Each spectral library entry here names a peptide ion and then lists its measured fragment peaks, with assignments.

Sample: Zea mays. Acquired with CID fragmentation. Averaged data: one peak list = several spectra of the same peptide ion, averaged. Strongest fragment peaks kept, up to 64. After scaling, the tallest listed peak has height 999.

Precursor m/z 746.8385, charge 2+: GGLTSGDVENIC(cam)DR
(276.127, 118) (329.177, 234)[b4] (345.151, 164)
(398.200, 227)[b5-H2O] (450.170, 449)[y3] (563.251, 376)[y4]
(570.240, 120)[b7-H2O] (583.250, 172) (588.254, 190)[b7]
(592.298, 304) (633.266, 512)[y11++] (669.313, 107)[b8-H2O]
(677.295, 518)[y5] (680.290, 59) (680.803, 76)[y12-H2O++]
(687.323, 270)[b8] (715.801, 83) (728.813, 152)
(729.317, 246) (731.401, 49) (737.826, 191)[p-H2O++]
(738.825, 248) (748.862, 123) (749.406, 999)
(806.335, 745)[y6] (808.326, 91) (820.444, 226)
(905.406, 456)[y7] (907.475, 307) (913.383, 78)[b10-NH3]
(1020.427, 344)[y8] (1035.536, 163) (1077.449, 754)[y9]
(1164.480, 754)[y10] (1265.527, 270)[y11]
Chance of being right: 0.99